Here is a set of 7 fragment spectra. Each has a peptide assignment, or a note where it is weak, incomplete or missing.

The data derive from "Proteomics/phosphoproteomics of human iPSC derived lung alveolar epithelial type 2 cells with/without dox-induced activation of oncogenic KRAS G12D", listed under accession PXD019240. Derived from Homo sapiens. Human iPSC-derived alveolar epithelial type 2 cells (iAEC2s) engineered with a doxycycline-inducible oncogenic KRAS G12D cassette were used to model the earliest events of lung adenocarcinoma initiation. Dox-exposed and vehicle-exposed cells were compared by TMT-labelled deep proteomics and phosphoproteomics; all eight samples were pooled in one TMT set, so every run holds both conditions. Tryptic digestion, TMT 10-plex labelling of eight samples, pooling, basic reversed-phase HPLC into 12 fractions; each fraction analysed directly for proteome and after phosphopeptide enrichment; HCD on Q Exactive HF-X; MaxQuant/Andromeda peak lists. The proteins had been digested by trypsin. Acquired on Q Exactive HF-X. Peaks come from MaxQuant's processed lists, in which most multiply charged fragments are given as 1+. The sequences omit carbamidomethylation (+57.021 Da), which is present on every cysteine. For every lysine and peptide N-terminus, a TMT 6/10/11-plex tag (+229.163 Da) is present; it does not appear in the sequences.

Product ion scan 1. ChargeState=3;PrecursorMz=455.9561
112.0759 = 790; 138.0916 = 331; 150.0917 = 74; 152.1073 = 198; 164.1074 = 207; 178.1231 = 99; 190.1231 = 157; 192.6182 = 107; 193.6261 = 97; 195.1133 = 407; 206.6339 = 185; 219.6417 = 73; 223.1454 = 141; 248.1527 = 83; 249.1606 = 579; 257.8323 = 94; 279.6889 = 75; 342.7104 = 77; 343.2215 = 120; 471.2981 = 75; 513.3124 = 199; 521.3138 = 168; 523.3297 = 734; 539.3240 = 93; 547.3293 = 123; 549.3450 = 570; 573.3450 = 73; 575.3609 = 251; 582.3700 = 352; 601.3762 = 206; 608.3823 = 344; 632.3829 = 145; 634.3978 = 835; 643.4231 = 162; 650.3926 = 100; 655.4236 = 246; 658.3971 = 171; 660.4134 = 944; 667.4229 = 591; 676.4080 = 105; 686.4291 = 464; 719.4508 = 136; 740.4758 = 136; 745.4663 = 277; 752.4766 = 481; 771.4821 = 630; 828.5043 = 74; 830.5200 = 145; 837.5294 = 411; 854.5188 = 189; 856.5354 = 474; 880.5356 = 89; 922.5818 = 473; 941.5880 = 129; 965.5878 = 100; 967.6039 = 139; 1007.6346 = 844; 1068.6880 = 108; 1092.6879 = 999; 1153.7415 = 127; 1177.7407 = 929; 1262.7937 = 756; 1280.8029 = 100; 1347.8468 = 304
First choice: unassigned

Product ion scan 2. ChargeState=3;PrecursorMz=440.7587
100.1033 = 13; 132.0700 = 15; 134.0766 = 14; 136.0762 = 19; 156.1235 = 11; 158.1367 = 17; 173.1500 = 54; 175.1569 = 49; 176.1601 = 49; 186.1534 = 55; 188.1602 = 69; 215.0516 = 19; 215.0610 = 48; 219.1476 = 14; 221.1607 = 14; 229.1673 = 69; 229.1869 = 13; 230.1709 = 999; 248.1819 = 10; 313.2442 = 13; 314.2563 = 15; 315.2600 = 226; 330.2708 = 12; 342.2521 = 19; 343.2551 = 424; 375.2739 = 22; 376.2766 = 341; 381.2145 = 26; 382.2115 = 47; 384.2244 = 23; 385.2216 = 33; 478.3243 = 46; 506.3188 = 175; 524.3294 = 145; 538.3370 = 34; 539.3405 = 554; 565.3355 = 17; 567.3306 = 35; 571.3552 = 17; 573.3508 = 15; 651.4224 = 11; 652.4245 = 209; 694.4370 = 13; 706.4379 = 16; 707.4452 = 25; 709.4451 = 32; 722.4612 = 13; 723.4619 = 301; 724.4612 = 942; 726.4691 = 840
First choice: none found

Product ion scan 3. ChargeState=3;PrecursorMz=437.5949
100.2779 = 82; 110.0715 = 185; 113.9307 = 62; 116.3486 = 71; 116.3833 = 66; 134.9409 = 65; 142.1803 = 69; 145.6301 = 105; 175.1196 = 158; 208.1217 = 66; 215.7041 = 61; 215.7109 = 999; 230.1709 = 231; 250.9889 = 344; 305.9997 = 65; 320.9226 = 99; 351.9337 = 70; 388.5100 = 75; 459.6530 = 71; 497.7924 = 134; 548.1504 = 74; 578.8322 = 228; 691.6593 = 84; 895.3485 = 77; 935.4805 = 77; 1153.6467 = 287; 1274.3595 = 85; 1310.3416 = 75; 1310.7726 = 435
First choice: no confident match

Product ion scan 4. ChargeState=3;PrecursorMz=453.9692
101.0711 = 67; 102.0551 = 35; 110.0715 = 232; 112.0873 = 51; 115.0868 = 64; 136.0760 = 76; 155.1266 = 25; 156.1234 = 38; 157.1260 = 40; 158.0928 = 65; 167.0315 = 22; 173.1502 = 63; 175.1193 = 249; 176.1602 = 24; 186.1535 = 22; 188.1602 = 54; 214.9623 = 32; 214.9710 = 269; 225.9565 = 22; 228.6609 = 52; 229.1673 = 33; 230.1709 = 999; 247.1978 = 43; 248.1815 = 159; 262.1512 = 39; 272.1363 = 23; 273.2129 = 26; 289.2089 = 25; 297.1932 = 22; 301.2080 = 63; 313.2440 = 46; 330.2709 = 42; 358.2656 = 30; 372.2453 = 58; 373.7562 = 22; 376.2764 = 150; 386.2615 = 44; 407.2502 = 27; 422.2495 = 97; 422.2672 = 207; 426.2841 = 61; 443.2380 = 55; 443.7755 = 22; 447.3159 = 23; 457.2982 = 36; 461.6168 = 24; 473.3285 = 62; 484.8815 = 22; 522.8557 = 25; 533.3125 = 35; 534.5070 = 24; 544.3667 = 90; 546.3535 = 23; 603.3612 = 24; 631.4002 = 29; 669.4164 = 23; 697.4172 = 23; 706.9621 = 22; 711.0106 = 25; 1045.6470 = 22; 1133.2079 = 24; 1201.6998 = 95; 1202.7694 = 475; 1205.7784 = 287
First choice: AAKSPAK
Confidence: 0.90
Modifications: only the fixed ones
Backbone bonds with an ion: 6 of 6
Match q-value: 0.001
Protein: Histone H1.3 (H1-3, P16402)
Annotation: 376.2764: y1, 447.3159: y2, 544.3667: y3, 631.4002: y4, 301.2080: b1, 372.2453: b2, 457.2982: b5²⁺, 358.2656: y1-H2O, 273.2129: a1, 230.1709: cleaved tag

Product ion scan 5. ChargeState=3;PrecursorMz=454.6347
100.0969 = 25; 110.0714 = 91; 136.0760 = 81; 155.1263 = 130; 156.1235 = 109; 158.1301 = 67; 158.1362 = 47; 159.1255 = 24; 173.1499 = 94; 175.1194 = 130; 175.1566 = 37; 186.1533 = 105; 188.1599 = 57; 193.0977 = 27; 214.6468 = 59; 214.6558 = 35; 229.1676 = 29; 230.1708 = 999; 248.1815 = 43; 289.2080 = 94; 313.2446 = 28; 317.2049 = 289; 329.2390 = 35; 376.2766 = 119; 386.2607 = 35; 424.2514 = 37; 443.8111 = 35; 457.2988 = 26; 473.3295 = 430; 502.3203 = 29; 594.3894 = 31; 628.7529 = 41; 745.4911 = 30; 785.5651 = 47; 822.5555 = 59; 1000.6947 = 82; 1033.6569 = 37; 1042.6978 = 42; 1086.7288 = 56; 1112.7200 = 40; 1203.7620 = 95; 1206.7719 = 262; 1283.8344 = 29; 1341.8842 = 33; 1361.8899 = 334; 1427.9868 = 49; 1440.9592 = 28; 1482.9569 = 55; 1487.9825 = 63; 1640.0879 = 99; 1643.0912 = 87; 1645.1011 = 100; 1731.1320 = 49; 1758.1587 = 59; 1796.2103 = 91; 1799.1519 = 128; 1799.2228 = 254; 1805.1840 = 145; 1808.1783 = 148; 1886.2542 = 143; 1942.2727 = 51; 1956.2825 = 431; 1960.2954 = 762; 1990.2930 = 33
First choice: VVKTVTTR
Confidence: 0.65
Annotation: 175.1194: y1, 1033.6569: y7, 329.2390: b1, 785.5651: b3, 443.8111: b4²⁺, 1086.7288: b6, 594.3894: b7²⁺, 1361.8899: prec, 230.1708: cleaved tag

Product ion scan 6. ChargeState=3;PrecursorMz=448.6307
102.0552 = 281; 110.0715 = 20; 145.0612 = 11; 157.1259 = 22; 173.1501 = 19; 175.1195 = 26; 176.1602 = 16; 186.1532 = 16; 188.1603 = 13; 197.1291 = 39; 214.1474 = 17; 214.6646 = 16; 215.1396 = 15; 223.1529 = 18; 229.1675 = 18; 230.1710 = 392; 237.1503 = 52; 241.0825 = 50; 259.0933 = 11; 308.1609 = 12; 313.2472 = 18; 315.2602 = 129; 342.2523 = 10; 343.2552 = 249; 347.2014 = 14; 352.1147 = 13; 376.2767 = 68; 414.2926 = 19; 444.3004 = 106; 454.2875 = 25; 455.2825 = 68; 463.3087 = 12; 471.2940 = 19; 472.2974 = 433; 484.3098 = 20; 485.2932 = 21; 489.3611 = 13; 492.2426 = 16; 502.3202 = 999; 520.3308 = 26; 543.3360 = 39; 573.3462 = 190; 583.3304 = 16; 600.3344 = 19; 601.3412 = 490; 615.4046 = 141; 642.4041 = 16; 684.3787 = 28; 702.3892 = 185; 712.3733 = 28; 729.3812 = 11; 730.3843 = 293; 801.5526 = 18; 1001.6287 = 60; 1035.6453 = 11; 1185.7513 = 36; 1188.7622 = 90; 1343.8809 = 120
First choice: unidentified

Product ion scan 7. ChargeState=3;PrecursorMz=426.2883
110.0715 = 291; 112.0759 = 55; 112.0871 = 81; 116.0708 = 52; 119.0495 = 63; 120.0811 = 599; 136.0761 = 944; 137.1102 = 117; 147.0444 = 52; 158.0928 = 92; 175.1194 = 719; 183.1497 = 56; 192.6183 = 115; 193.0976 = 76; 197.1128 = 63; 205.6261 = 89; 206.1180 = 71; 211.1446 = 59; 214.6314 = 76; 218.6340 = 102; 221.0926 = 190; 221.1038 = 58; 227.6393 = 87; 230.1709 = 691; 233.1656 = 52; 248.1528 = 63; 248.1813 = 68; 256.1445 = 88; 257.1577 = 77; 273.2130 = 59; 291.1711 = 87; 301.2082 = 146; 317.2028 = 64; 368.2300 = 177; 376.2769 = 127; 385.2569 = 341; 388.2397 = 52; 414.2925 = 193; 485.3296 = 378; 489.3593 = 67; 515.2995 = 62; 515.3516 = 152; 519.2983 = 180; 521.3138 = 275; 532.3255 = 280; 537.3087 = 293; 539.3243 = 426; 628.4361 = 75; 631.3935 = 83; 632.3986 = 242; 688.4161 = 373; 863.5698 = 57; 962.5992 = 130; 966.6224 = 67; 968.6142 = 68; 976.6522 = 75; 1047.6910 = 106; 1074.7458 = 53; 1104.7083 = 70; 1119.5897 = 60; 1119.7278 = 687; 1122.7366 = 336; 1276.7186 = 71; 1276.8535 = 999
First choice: ALAFIKR
Confidence: 0.80
Annotation: 175.1194: y1, 863.5698: y5, 976.6522: y6, 301.2082: b1, 414.2925: b2, 485.3296: b3, 632.3986: b4, 158.0928: y1-NH3, 515.3516: y2-NH3, 628.4361: y3-NH3, 273.2130: a1, 1276.8535: prec, 112.0871: immonium R-NH3, 120.0811: immonium F, 230.1709: cleaved tag